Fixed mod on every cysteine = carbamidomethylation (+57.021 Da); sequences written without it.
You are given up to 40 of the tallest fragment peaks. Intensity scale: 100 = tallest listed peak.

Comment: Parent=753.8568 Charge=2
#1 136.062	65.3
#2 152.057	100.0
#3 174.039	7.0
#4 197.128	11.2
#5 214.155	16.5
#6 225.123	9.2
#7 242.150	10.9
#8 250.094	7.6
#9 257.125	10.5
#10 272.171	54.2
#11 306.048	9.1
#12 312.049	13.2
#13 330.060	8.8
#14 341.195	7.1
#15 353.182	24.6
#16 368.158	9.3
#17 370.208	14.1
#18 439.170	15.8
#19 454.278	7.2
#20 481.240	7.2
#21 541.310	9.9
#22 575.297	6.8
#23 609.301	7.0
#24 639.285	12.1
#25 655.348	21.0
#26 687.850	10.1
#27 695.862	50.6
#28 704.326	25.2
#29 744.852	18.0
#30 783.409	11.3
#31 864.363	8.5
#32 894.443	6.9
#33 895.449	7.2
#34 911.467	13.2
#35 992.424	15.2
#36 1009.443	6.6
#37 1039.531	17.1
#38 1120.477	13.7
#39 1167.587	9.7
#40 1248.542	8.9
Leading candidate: QLQQQQNSLS(ph)PR (secure)
Chemical formula: C58H100N21O24P
Monoisotopic mass: 1505.6988 Da
Precursor mass error: +0.2 ppm
Explained intensity: 51%
Cleavages seen: 6 of 11
Identified fragments: 214.155 a2; 225.123 b2-NH3; 242.150 b2; 257.125 int(QQ); 272.171 y2; 341.195 y3-H3PO4; 353.182 b3-NH3; 370.208 b3; 439.170 y3; 454.278 y4-H3PO4; 481.240 b4-NH3; 541.310 y5-H3PO4; 609.301 b5-NH3; 639.285 y5; 655.348 y6-H3PO4; 744.852 parent-H2O++; 783.409 y7-H3PO4; 864.363 y7-NH3; 911.467 y8-H3PO4; 992.424 y8-NH3; 1009.443 y8; 1039.531 y9-H3PO4; 1120.477 y9-NH3; 1167.587 y10-H3PO4; 1248.542 y10-NH3

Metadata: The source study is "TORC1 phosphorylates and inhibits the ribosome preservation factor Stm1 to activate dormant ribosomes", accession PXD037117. Species in the dataset: Saccharomyces cerevisiae and Homo sapiens. Recorded for this sample: extract: phosphopeptides (Fe(III)-IMAC enrichment). Instrument = Orbitrap Fusion Lumos.